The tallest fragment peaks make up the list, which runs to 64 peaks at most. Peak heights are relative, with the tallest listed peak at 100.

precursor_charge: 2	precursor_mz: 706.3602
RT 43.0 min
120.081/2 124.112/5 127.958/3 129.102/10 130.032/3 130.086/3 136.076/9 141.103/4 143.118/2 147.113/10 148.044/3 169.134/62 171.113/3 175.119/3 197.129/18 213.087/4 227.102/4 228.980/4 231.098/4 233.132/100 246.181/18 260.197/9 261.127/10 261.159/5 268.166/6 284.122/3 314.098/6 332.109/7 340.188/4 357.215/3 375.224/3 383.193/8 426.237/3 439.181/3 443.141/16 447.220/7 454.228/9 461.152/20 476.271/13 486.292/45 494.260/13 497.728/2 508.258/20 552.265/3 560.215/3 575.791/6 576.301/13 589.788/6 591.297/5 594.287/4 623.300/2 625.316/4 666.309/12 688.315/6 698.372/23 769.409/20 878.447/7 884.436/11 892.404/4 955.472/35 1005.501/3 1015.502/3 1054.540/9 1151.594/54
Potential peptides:
#1 M(+15.99)IPVADAPDPELK [confident, 99%]
Mass error: -0.4 ppm; Intensity explained: 58%; Bond coverage: 9 of 12; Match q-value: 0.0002
Peak annotations:
  129.102 y1-H2O
  130.086 y1-NH3
  143.118 int(VA-CO)
  147.113 y1
  171.113 int(VA)
  197.129 b2-CH4SO
  213.087 int(PD)
  227.102 int(PE)
  233.132 a2
  260.197 y2
  261.127 b2
  268.166 int(PVA)
  284.122 int(DAP)
  340.188 int(PEL)
  383.193 int(PVAD)
  439.181 int(PDPE)
  454.228 int(PVADA)
  486.292 y4
  552.265 int(PDPEL)
  576.301 y11^2+
  698.372 y6
  769.409 y7
  884.436 y8
  955.472 y9
  1054.540 y10
  1151.594 y11

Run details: The sample: organism: Metallosphaera javensis; material: whole cells; treatment: none (host monoculture). The digesting enzyme was trypsin. Fragmentation by HCD; spectra measured on Orbitrap Exploris 480.